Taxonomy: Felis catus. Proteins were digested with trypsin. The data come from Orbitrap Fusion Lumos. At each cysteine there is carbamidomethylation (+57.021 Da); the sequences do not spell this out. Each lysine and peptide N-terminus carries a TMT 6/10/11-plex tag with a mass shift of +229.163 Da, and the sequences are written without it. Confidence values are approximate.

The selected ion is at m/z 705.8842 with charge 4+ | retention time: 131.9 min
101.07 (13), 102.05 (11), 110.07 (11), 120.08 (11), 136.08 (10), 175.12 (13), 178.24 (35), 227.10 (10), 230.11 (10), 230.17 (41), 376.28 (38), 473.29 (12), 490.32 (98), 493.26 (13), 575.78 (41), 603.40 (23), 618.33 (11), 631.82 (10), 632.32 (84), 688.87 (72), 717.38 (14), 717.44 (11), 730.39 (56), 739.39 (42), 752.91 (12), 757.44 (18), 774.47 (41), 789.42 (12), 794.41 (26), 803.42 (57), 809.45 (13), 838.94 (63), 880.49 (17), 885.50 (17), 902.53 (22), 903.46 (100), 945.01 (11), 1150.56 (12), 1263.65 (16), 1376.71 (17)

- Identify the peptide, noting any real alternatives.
  ERDVYEELLTQAEIQGNINK (almost certain)

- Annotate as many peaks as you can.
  [(101.07, "Imm-Q"), (102.05, "Imm-E"), (136.08, "Imm-Y"), (230.11, "internal TQ"), (230.17, "tag ion"), (376.28, "y1"), (473.29, "y2-NH3"), (490.32, "y2"), (575.78, "b7++"), (603.40, "y3"), (632.32, "b8++"), (688.87, "b9++"), (717.44, "y4"), (730.39, "b10-H2O++"), (739.39, "b10++"), (757.44, "y5-NH3"), (774.47, "y5"), (794.41, "b11-H2O++"), (803.42, "b11++"), (838.94, "b12++"), (885.50, "y6-NH3"), (902.53, "y6"), (903.46, "b13++"), (1150.56, "b7"), (1263.65, "b8")]

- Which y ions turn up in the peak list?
  y1, y2, y3, y4, y5 and y6.